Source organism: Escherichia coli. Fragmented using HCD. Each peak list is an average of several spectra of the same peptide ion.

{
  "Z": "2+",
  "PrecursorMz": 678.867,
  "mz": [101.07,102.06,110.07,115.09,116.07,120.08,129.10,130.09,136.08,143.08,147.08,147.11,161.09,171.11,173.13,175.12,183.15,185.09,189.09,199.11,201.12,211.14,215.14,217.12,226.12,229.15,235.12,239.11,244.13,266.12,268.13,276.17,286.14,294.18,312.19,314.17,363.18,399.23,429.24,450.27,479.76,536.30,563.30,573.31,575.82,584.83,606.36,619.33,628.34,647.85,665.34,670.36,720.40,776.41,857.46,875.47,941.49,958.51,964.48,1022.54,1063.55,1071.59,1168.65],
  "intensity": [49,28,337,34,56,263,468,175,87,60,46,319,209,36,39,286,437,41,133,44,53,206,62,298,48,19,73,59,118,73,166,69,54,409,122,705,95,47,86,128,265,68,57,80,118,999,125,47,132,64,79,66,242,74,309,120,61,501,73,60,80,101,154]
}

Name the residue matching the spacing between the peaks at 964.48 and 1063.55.
Taking the difference yields 99.07, in agreement with valine (V), residue mass 99.07.

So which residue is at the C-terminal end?
The residue is lysine (K).

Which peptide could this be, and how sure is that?
TSPITHNGVGVFK (prob. 99%)

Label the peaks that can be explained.
  584.83 y11++
  958.51 y9
  129.10 y1-H2O
  183.15 int. PI-CO
  294.18 y2
  110.07 immonium H
  147.11 y1
  857.46 y8
  479.76 y9++
  120.08 immonium F
  720.40 y7
  161.09 a2
  211.14 int. PI
  130.09 y1-NH3
  268.13 b3-H2O
  1168.65 y11
  189.09 b2
  628.34 y12++
  450.27 y4
  606.36 y6
  312.19 int. PIT
  575.82 y11-H2O++
  1071.59 y10
  429.24 y8++
  1063.55 b11
  964.48 b10
  276.17 y2-H2O
  536.30 y10++
  670.36 parent-NH3++
  215.14 int. IT
  941.49 y9-NH3
  239.11 int. TH
  563.30 int. PITHN
  286.14 b3
  399.23 b4
  185.09 int. SP

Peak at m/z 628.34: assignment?
Assignment for m/z 628.34: y12++, i.e. the last 12 residues (SPITHNGVGVFK), charge 2+.

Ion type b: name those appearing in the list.
b2, b3, b4, b10 and b11.

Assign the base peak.
The m/z 584.83 peak is y11++, meaning the last 11 residues (PITHNGVGVFK), charge 2+.